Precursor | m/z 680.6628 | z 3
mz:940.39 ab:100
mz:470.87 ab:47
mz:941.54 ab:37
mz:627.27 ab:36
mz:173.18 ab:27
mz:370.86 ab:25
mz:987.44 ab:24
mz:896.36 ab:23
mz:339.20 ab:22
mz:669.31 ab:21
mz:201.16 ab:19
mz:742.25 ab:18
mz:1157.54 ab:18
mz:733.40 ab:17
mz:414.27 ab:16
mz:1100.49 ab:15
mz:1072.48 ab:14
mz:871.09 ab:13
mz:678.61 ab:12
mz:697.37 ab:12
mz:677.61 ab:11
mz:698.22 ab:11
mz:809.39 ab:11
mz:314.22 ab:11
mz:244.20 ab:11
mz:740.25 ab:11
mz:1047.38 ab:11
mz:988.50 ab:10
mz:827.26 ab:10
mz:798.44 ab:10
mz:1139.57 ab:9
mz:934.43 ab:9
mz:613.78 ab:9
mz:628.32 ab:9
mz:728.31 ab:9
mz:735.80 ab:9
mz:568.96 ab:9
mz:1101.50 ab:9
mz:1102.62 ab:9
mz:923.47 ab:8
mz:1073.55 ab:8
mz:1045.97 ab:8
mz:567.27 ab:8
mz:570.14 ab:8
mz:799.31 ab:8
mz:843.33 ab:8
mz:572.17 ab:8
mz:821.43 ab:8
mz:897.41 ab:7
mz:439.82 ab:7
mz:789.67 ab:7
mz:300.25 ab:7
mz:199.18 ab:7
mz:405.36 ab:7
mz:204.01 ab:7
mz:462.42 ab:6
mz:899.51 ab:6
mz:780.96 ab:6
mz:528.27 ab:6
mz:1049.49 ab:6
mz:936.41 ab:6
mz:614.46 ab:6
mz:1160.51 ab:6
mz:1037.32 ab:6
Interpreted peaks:
- 244.20: y2
- 728.31: y6
- 843.33: y7
- 940.39: y8
- 470.87: y8(2+)
- 528.27: b5
- 627.27: b6
- 314.22: b6(2+)
- 740.25: b7
- 370.86: b7(2+)
- 827.26: b8
- 987.44: b9
- 1100.49: b10
- 923.47: y8-NH3
- 809.39: b8-H2O
- 414.27: b8(2+) or b3
- 628.32: b6 iso1
- 941.54: y8 iso1
- 988.50: b9 iso1
- 1101.50: b10 iso1
Ranking:
* RC(cam)PGGVLSC(cam)IPDNNQQPK (99%)
PTMs: carbamidomethylation on C2 and carbamidomethylation on C9
Molecular formula: C83H138N28O28S2
Matched intensity: 47%
Cleavages seen: 9 of 17
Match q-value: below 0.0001
Protein match: A-kinase anchor protein 17A (AKAP17A, Q02040)
Measured neutral mass: 2038.967 Da
Residues whose order the peaks leave open: R1-G5, N13-Q16, P17-K18

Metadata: The study's record names Homo sapiens and Human coronavirus OC43. Sample conditions: strain: HEK293; material: cells. For digestion, trypsin was used. The instrument was Orbitrap Fusion Lumos, and the fragmentation method was HCD. Low-resolution MS/MS; allow 0.5 m/z on fragment masses.